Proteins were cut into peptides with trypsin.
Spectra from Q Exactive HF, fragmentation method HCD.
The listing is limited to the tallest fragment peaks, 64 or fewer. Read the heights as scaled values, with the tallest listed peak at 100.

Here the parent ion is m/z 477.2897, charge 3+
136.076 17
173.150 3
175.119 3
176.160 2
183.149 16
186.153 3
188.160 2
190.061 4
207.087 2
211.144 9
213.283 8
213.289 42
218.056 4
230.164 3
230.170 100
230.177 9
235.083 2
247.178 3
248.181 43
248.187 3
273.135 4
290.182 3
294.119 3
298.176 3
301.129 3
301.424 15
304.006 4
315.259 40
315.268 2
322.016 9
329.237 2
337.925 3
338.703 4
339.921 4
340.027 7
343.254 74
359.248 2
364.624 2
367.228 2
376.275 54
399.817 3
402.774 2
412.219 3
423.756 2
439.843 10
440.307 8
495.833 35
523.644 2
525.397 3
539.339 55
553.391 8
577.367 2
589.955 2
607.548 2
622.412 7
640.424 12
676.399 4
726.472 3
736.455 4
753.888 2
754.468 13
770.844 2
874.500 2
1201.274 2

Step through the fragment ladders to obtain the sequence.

The precursor at m/z 477.2897 with charge 3+ has a neutral mass of 1428.847 Da.

The y series goes from the C-terminus, and its starting value is water plus a proton (19.018):
y1 376.275: +357.257 = K(+229.16)
y2 539.339: +163.064 = Y
y3 676.399: +137.060 = H
Intact peptide (MH+) less the final y ion: 753.46 = a gap (residues unknown)

Here is the b series, read from the N-terminus and starting from a proton (1.007):
b1 343.254: +342.247 = L/I with the terminal +229.16
b2 440.307: +97.053 = P
b3 553.391: +113.084 = L/I
b4 640.424: +87.033 = S
b5 754.468: +114.044 = N
Step from the final b ion to the whole peptide (MH+ - H2O): 657.38 = a gap (residues unknown)

For the matched peptide, [+229.1629]-IPLSNHYK[+229.1629], the calculated mass is 1428.849 Da. The ladders do not distinguish L from I.

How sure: firm, 99%
Labelled peaks:
- 136.076: immonium Y
- 183.149: internal-PL-CO
- 211.144: internal-PL
- 230.170: whole tag
- 273.135: internal-HY-CO
- 298.176: internal-PLS
- 301.129: internal-HY
- 315.259: a1
- 338.703: y3++
- 343.254: b1
- 359.248: y1-NH3
- 376.275: y1
- 412.219: internal-PLSN
- 440.307: b2
- 525.397: a3
- 539.339: y2
- 553.391: b3
- 622.412: b4-H2O
- 640.424: b4
- 676.399: y3
- 726.472: a5
- 736.455: b5-H2O
- 754.468: b5
- 874.500: b6-NH3